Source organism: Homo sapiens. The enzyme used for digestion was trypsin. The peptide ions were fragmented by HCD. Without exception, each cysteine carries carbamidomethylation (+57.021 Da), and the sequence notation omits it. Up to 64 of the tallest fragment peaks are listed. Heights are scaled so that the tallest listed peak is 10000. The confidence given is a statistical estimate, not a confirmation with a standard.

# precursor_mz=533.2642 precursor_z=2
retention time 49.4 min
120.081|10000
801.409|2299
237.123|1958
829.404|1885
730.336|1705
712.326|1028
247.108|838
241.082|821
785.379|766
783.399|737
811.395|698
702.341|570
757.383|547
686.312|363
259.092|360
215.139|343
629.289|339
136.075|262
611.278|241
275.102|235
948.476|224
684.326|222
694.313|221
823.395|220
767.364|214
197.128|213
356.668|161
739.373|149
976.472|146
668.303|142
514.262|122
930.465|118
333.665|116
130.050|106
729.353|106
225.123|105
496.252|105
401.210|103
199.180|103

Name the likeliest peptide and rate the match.
ELDRDTVFA
Estimated confidence: confident, 99%

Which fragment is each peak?
120.081 -> imm. F, 215.139 -> a2, 225.123 -> b2-H2O, 237.123 -> y2, 356.668 -> b6-H2O^2+, 496.252 -> b4-H2O, 514.262 -> b4, 611.278 -> b5-H2O, 629.289 -> b5, 702.341 -> a6, 712.326 -> b6-H2O, 730.336 -> b6, 801.409 -> a7, 811.395 -> b7-H2O, 823.395 -> y7, 829.404 -> b7, 948.476 -> a8, 976.472 -> b8

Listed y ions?
y2 and y7.